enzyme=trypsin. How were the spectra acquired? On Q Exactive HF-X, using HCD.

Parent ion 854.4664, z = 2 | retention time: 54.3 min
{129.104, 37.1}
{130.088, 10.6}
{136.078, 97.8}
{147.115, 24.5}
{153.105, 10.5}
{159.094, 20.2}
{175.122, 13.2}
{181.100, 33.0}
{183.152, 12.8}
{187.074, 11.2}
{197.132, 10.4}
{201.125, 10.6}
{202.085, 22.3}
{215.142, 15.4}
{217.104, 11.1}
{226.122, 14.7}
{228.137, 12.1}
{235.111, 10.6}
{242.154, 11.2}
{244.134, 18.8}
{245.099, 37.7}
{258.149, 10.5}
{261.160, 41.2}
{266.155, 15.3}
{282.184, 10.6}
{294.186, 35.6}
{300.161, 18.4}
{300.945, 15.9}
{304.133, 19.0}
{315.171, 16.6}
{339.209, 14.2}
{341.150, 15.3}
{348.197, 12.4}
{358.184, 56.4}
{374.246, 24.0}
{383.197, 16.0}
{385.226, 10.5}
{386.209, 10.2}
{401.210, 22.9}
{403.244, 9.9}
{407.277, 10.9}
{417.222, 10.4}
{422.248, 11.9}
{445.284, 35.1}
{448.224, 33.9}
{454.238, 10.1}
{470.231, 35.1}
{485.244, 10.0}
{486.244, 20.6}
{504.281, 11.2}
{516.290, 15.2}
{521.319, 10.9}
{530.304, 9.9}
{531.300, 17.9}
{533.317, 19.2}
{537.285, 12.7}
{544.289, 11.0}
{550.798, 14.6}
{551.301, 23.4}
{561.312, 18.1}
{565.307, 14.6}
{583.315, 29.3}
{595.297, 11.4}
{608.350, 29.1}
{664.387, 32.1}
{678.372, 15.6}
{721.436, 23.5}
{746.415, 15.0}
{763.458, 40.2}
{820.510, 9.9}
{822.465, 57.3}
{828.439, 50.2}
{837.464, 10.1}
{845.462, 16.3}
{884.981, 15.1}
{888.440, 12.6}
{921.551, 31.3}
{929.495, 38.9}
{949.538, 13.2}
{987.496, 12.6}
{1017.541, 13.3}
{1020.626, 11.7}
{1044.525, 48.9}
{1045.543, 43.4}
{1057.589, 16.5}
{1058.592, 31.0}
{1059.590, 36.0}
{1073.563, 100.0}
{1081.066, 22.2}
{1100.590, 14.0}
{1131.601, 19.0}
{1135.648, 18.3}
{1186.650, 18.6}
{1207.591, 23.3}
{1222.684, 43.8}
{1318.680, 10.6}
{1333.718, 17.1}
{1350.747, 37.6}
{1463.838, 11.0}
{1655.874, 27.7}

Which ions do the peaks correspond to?
147.12 [y1 +K] | 261.16 [y2 +N] | 374.25 [y3 +L] | 445.28 [y4 +A] | 608.35 [y5 +Y] | 721.44 [y6 +L] | 820.51 [y7 +V] | 921.55 [y8 +T] | 1020.63 [y9 +V] | 1135.65 [y10 +D] | 1222.68 [y11 +S] | 1350.75 [y12 +Q] | 1463.84 [y13 +I] | 245.10 [b2 +M[+15.9949]P] | 358.18 [b3 +I] | 486.24 [b4 +Q] | 987.50 [b9] | 1100.59 [b10 +L] | 129.10 [y1-H2O] | 130.09 [y1-NH3] | 244.13 [y2-NH3] | 1333.72 [y12-NH3] | 181.10 [b2-CH4SO] | 294.19 [b3-CH4SO] | 422.25 [b4-CH4SO] | 217.10 [a2] | 822.47 [prec-CH4SO²⁺] | 845.46 [prec-H2O²⁺] | 339.21 [internal PIQ] | 348.20 [internal LYA] | 136.08 [imm. Y]

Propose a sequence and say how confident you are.
M[+15.9949]PIQSDVTVLYALNK
Confidence: very strong

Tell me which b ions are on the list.
b2, b3, b4, b9 and b10.

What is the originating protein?
Endolytic murein transglycosylase (mltG, A0A1D2LB22, Brochothrix thermosphacta), residues 263 to 277; it is shared, with other genes numbering 1.

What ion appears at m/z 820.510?
That's y7 at m/z 820.510, in other words the last 7 residues (VLYALNK), charge 1+.